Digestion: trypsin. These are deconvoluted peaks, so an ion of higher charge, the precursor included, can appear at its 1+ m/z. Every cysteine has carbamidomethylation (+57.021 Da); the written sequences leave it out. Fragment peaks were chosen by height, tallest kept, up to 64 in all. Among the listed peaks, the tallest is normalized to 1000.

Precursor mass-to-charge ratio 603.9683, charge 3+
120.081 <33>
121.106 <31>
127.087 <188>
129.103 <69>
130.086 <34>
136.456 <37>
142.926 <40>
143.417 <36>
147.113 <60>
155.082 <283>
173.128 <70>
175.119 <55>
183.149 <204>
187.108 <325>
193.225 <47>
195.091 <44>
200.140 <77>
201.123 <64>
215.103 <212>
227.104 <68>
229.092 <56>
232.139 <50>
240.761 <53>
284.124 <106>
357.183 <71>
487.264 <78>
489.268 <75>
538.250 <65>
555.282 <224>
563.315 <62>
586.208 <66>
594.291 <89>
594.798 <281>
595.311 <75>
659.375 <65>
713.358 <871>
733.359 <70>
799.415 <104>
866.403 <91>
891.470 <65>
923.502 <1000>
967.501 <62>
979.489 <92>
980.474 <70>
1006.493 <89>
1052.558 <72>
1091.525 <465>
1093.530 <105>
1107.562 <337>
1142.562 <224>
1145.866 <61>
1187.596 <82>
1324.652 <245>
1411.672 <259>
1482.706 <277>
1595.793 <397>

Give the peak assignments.
175.119 is y1, 187.108 is a2, 215.103 is b2, 594.291 is y10++, 659.375 is y5, 967.501 is y8, 1187.596 is y10, 1324.652 is y11, 1411.672 is y12, 1482.706 is y13, 1595.793 is y14

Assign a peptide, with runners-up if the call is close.
1) DVIASHGYGNHEELIR, 0.99